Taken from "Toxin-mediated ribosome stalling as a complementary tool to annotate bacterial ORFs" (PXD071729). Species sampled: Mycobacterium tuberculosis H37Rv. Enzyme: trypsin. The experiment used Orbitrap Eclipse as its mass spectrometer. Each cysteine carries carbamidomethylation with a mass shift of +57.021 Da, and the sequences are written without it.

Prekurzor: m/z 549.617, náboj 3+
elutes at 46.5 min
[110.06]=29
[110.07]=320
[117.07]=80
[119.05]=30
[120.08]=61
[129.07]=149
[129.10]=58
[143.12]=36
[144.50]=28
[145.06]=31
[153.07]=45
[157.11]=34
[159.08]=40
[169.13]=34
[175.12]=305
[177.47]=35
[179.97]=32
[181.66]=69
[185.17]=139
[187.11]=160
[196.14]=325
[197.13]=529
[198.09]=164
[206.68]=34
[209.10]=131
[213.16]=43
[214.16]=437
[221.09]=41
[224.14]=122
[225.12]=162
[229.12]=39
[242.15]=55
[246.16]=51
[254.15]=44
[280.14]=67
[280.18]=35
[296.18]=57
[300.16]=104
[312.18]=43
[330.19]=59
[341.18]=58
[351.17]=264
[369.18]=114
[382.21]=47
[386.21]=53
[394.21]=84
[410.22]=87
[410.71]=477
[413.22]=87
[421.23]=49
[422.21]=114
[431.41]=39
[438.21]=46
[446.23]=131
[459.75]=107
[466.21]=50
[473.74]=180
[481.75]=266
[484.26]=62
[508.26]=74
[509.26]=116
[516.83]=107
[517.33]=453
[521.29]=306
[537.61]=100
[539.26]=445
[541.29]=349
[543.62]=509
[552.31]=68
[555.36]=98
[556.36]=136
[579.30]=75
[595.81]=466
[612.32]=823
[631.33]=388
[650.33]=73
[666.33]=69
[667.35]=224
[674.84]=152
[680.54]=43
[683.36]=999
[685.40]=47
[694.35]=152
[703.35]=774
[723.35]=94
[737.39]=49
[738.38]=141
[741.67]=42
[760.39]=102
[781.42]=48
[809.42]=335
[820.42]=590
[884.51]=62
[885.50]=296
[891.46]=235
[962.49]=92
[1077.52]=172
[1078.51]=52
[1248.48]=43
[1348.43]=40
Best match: QIGSALDAAHAAGATHR
Estimated confidence: 0.99
Explained intensity: 66%
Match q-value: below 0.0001
Organism: Mycobacterium tuberculosis
Precursor neutral mass: 1645.829 Da
Annotation:
mz,ion
683.36,y7
612.32,y6
703.35,y15++
820.42,y8
543.62,parent-H2O+++
410.71,y8++
595.81,y12++
539.26,y11++
214.16,a2
631.33,y13++
541.29,y5
809.42,b9-H2O
110.07,imm H
175.12,y1
481.75,y10++
891.46,y9
667.35,b7-H2O
473.74,b10-H2O++
1077.52,y11
225.12,b2-NH3
674.84,y14++
694.35,y15-H2O++
129.07,internal AG
738.38,b8-H2O
209.10,internal AH
446.23,y9++
224.14,b2-H2O
509.26,b11-H2O++
369.18,b4-NH3
300.16,internal ALD
962.49,y10
413.22,y3
117.07,internal GS-CO
666.33,y7-NH3
552.31,b6-H2O
280.14,internal AAH
484.26,y4
242.15,b2
386.21,b4
312.18,y2
159.08,internal SA
229.12,internal LD
157.11,y1-H2O
145.06,internal GS